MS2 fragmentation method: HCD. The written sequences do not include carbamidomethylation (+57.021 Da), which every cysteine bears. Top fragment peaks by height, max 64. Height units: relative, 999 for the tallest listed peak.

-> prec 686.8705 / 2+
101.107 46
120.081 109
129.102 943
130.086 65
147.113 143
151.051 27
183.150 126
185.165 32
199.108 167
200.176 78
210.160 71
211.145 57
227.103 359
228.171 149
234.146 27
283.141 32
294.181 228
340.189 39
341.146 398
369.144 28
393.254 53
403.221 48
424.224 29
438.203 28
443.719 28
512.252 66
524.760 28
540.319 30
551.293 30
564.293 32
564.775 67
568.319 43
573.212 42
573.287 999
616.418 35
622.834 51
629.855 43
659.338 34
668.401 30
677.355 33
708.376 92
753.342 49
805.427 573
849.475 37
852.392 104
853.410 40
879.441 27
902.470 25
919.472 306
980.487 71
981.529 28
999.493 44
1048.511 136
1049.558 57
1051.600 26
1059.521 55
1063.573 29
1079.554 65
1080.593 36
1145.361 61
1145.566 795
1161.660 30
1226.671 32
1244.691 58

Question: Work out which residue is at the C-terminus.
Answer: It is lysine (K).

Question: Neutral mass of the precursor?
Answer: Applying (m/z − 1.00728) × 2 yields 1371.726 Da.

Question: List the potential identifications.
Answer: KVPENPPSMVFK
How sure: 99%

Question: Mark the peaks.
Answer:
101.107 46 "a1"
120.081 109 "imm F"
129.102 943 "y1-H2O"
130.086 65 "y1-NH3"
147.113 143 "y1"
151.051 27 "?"
183.150 126 "?"
185.165 32 "?"
199.108 167 "internal PE-CO"
200.176 78 "a2"
210.160 71 "b2-H2O"
211.145 57 "b2-NH3"
227.103 359 "internal PE"
228.171 149 "b2"
234.146 27 "?"
283.141 32 "?"
294.181 228 "y2"
340.189 39 "?"
341.146 398 "internal PEN"
369.144 28 "?"
393.254 53 "y3"
403.221 48 "y7 2+"
424.224 29 "?"
438.203 28 "?"
443.719 28 "?"
512.252 66 "internal PPSMV"
524.760 28 "y9 2+"
540.319 30 "?"
551.293 30 "?"
564.293 32 "?"
564.775 67 "y10-NH3 2+"
568.319 43 "?"
573.212 42 "?"
573.287 999 "y10 2+"
616.418 35 "?"
622.834 51 "?"
629.855 43 "?"
659.338 34 "?"
668.401 30 "?"
677.355 33 "?"
708.376 92 "y6"
753.342 49 "?"
805.427 573 "y7"
849.475 37 "?"
852.392 104 "?"
853.410 40 "?"
879.441 27 "?"
902.470 25 "?"
919.472 306 "y8"
980.487 71 "b9"
981.529 28 "?"
999.493 44 "?"
1048.511 136 "y9"
1049.558 57 "?"
1051.600 26 "?"
1059.521 55 "?"
1063.573 29 "?"
1079.554 65 "b10"
1080.593 36 "?"
1145.361 61 "?"
1145.566 795 "y10"
1161.660 30 "?"
1226.671 32 "?"
1244.691 58 "?"